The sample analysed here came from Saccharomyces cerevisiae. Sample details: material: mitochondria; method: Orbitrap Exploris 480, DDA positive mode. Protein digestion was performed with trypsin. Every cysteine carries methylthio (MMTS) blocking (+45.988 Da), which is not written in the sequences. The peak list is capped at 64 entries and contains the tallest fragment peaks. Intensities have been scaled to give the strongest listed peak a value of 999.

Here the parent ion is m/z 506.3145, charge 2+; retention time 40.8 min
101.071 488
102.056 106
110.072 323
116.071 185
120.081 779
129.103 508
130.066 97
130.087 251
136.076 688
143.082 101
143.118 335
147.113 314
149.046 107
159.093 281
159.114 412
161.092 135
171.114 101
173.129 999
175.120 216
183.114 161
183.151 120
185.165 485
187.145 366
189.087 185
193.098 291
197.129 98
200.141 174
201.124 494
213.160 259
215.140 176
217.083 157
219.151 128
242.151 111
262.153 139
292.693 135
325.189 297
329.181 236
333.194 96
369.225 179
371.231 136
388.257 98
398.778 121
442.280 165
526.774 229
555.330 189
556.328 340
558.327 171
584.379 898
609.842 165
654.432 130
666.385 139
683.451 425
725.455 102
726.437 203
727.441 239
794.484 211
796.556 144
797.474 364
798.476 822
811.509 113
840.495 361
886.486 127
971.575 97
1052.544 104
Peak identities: 173.129 (a2); 584.379 (y5); 129.103 (y1-H2O); 201.124 (b2); 101.071 (imm Q); 683.451 (y6); 147.113 (y1); 325.189 (internal QVP); 130.087 (y1-NH3); 329.181 (b3); 794.484 (y7-NH3); 183.114 (b2-H2O); 371.231 (y3-NH3); 292.693 (y5++); 811.509 (y7); 388.257 (y3)
Ranking: {"SLQVPVQIK": "99%"}
Formula: C46H82N12O13
Error: +2.0 ppm
Bonds covered: 5 of 8
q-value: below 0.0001
Protein's organism: Saccharomyces cerevisiae